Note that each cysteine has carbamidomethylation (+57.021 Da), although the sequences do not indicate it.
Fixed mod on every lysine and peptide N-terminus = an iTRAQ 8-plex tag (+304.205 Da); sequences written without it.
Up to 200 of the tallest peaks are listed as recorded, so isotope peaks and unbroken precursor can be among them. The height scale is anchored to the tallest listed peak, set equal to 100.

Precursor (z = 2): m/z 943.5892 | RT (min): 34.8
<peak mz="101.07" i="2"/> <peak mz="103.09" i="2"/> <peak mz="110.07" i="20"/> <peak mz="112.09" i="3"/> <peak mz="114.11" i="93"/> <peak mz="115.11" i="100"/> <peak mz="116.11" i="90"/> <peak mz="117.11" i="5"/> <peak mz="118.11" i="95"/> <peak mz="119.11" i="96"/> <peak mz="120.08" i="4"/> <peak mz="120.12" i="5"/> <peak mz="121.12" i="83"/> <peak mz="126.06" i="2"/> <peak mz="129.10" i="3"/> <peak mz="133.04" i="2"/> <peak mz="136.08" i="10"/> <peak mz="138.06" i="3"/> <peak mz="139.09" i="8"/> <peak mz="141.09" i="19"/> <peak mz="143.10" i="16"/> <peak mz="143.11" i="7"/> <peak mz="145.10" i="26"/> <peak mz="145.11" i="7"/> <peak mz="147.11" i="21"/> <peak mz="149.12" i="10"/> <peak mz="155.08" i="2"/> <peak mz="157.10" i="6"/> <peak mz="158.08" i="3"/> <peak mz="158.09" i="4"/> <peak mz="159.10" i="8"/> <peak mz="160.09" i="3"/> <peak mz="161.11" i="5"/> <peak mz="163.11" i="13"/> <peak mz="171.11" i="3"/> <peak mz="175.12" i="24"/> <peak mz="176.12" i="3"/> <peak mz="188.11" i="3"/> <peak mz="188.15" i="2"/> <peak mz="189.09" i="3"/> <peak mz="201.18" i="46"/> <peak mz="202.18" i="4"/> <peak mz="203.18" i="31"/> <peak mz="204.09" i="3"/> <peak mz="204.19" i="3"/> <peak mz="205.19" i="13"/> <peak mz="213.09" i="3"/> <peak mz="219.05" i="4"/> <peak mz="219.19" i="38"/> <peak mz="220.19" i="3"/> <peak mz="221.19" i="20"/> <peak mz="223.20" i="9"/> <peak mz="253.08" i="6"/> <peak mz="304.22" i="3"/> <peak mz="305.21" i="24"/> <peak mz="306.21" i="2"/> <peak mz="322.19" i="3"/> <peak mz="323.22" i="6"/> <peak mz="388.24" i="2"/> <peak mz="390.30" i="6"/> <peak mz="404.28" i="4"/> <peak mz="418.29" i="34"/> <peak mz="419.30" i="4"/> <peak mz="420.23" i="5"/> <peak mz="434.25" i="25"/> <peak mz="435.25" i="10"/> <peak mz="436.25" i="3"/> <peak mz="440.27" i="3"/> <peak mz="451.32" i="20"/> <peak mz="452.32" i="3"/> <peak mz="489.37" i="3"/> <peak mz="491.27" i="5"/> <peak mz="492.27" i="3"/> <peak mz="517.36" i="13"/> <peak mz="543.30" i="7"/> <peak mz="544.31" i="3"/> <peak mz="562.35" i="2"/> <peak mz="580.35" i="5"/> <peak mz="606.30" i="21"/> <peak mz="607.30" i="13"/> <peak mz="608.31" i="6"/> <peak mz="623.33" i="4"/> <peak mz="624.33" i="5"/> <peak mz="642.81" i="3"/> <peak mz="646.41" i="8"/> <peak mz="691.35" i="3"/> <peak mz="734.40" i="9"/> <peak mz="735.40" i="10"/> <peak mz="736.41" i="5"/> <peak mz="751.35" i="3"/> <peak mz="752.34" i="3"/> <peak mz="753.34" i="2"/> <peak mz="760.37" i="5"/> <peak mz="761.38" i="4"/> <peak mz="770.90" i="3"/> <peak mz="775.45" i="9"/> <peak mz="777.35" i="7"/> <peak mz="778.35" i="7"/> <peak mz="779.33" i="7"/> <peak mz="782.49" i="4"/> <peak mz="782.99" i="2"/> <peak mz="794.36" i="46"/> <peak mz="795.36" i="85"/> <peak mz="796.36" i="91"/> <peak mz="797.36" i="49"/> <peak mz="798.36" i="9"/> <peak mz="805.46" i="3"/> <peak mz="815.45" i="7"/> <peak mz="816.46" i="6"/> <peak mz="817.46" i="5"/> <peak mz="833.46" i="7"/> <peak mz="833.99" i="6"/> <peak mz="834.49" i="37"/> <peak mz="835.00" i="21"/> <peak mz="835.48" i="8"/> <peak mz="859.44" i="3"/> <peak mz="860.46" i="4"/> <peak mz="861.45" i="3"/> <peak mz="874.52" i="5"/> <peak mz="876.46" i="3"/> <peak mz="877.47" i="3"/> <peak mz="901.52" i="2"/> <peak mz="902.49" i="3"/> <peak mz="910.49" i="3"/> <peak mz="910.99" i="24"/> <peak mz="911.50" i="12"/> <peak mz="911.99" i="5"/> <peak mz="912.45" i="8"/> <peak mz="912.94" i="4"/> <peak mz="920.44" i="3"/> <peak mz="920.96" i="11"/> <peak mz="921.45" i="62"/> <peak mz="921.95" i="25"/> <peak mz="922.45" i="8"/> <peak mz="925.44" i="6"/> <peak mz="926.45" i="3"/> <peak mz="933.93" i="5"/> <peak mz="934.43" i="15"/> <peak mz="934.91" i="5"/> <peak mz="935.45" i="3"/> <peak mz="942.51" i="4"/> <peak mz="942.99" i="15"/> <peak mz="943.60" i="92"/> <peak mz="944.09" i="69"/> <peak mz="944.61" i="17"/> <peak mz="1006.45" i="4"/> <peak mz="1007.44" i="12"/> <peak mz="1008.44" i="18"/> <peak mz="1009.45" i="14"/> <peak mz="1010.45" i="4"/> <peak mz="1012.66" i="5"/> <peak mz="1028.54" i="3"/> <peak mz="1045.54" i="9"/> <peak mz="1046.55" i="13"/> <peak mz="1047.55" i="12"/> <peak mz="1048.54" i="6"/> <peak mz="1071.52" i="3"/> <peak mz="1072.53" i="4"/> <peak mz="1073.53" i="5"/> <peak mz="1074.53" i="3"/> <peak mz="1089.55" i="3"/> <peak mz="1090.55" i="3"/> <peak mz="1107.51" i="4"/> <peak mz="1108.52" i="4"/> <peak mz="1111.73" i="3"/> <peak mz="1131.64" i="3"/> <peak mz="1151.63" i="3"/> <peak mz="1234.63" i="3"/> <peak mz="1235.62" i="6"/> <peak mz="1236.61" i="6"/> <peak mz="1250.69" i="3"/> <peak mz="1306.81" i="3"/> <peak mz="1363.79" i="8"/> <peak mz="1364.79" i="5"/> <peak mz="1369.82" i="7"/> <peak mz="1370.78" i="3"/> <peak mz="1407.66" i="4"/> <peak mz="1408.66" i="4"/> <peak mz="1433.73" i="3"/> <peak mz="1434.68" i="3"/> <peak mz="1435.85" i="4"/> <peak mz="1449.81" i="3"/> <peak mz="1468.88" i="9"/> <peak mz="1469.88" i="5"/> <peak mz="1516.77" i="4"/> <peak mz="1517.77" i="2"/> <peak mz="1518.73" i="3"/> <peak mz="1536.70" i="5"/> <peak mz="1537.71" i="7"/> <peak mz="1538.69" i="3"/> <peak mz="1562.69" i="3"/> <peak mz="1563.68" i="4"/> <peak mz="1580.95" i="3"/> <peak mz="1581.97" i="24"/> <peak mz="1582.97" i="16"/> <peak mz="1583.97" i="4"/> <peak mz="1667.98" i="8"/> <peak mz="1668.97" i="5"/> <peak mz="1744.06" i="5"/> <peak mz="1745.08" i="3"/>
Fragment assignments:
m/z 114.11: reporter
m/z 115.11: reporter
m/z 116.11: reporter
m/z 117.11: reporter
m/z 118.11: reporter
m/z 119.11: reporter
m/z 120.12: reporter
m/z 121.12: reporter
m/z 305.21: cleaved tag
m/z 306.21: cleaved tag 13C
m/z 390.30: a1
m/z 418.29: b1
m/z 419.30: b1 13C
m/z 451.32: y1
m/z 452.32: y1 13C
m/z 489.37: a2
m/z 517.36: b2
m/z 562.35: y2-H2O
m/z 580.35: y2
m/z 646.41: b3
m/z 775.45: b4
m/z 874.52: b5
m/z 1012.66: y3
m/z 1111.73: y4
m/z 1306.81: b6
m/z 1369.82: y6
m/z 1435.85: b7
m/z 1468.88: y7
m/z 1469.88: y7 13C
Likeliest peptide: LVEEVKEK
Match confidence: 0.90
PTMs: only the fixed ones
Chemical formula: C64[13C]21H148N19[15N]3O24
Explained intensity: 30%
Cleavages seen: 7 of 7
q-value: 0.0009
Source protein: 10-formyltetrahydrofolate dehydrogenase (C7M84_014802, A0A3R7PD39)
Order taken from the database: none

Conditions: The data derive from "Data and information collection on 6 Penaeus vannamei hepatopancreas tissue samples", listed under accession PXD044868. Sample origin: Penaeus vannamei. Sample details: material: hepatopancreas; treatment: white spot syndrome virus infection; time: 12 h post infection. The protease used was trypsin. For these measurements the instrument was Q Exactive HF.